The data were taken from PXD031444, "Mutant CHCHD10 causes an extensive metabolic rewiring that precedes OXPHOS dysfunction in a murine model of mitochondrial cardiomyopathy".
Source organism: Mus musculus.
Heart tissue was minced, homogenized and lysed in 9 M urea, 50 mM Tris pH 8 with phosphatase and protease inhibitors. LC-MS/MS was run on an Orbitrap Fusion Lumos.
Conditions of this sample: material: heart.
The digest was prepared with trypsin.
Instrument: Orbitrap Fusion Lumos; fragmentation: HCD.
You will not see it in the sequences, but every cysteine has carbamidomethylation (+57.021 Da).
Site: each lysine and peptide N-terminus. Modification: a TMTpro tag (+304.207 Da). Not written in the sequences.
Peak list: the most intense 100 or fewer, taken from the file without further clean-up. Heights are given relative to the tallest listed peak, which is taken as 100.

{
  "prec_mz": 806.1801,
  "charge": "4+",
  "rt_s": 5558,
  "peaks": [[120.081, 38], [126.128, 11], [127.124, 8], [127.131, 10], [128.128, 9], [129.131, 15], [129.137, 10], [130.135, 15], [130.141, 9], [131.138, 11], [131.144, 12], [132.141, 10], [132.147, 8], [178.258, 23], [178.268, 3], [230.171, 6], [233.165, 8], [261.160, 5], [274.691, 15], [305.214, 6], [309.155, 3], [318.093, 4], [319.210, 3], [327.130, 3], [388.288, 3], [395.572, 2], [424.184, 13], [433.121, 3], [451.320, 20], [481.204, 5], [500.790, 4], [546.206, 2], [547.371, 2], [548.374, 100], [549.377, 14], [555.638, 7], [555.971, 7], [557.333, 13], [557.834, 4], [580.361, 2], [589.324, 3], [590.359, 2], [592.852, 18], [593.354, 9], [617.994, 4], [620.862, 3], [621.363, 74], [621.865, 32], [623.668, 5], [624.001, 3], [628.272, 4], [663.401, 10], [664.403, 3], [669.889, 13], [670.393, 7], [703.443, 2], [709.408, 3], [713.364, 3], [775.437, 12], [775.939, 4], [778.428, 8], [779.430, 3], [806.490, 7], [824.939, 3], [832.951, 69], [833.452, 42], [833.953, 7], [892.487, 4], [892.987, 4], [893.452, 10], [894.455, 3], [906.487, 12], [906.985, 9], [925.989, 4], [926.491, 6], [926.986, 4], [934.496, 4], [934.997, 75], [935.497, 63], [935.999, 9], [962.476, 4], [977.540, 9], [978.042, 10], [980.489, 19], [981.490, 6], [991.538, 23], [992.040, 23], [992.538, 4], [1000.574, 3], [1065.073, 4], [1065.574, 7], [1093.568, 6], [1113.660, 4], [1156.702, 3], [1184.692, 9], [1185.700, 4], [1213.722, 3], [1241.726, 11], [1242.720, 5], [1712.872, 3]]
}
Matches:
1) ERIPEALAGPPNDFGLFLSDDDPK, probability 0.99
Formula: C133[13C]14H227N31[15N]4O45
Calculated mass: 3220.6901 Da
Mass error: +0.4 ppm
Matched intensity: 89%
Backbone bonds with an ion: 19 of 23
Protein match: Talin-1 (Tln1, P26039)
Taxon: Mus musculus
Fragment matches: imm F (120.08) | reporter (126.13) | reporter (127.12) | reporter (127.13) | reporter (128.13) | reporter (129.13) | reporter (129.14) | reporter (130.14) | reporter (130.14) | reporter (131.14) | reporter (131.14) | reporter (132.14) | reporter (132.15) | int(LF-CO) (233.17) | int(LF) (261.16) | y2^2 (274.69) | whole tag (305.21) | int(PPN) (309.16) | int(SDD) (318.09) | int(PND) (327.13) | int(PPND) (424.18) | int(SDDD) (433.12) | y1 (451.32) | b6^2 (500.79) | y2 (548.37) | y2+i (549.38) | b7^2 (557.33) | b7^2+i (557.83) | b2 (590.36) | b8^2 (592.85) | b8^2+i (593.35) | b9^2 (621.36) | b9^2+i (621.87) | int(PPNDFG) (628.27) | y3 (663.40) | y3+i (664.40) | b10^2 (669.89) | b10^2+i (670.39) | b3 (703.44) | b11-H2O^2 (709.41) | b12^2 (775.44) | b12^2+i (775.94) | y4 (778.43) | y4+i (779.43) | b13^2 (832.95) | b13^2+i (833.45) | b13^2+2i (833.95) | y5 (893.45) | y5+i (894.46) | b14^2 (906.49) | b14^2+i (906.99) | b15-H2O^2 (925.99) | b15-NH3^2 (926.49) | b15-NH3^2+i (926.99) | b15^2 (935.00) | b15^2+i (935.50) | b15^2+2i (936.00) | y6-H2O (962.48) | y6 (980.49) | y6+i (981.49) | b16^2 (991.54) | b16^2+i (992.04) | b16^2+2i (992.54) | b6 (1000.57) | b17^2 (1065.07) | b17^2+i (1065.57) | y7 (1093.57) | b7 (1113.66) | a8 (1156.70) | b8 (1184.69) | b8+i (1185.70) | a9 (1213.72) | b9 (1241.73) | b9+i (1242.72)